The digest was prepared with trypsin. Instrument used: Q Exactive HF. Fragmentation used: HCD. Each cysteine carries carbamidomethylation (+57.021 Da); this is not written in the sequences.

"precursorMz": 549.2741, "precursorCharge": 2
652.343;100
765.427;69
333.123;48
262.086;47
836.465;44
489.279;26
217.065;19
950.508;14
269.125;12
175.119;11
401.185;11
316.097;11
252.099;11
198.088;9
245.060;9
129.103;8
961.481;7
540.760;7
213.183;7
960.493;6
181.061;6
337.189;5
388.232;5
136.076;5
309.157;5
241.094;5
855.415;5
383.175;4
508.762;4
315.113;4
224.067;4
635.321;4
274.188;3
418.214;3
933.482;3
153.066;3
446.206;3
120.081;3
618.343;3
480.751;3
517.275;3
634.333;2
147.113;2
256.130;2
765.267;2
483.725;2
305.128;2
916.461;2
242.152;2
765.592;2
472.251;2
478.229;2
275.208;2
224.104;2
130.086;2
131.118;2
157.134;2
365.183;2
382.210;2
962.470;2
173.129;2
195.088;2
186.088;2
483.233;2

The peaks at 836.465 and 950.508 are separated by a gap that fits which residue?
The gap amounts to 114.043; the matching residue is asparagine (N) at residue mass 114.043.

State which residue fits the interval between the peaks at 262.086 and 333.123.
Measured gap 71.037 versus residue mass 71.037: a match to alanine (A).

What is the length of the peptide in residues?
It contains 9 residues.

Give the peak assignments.
* 175.119 = y1 +R
* 274.188 = y2 +V
* 388.232 = y3 +N
* 489.279 = y4 +T
* 652.343 = y5 +Y
* 765.427 = y6 +I
* 836.465 = y7 +A
* 950.508 = y8 +N
* 262.086 = b2 +M(+15.99)N
* 333.123 = b3 +A
* 446.206 = b4 +I
* 472.251 = y4-17
* 634.333 = y5-18
* 635.321 = y5-17
* 933.482 = y8-17
* 198.088 = b2-64
* 245.060 = b2-17
* 269.125 = b3-64
* 315.113 = b3-18
* 316.097 = b3-17
* 382.210 = b4-64
* 305.128 = a3
* 418.214 = a4
* 517.275 = p-64^2+
* 540.760 = p-17^2+
* 186.088 = internal-NA
* 478.229 = internal-YTNV
* 136.076 = imm Y

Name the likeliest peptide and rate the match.
- M(+15.99)NAIYTNVR: confident

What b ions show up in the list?
b2, b3 and b4.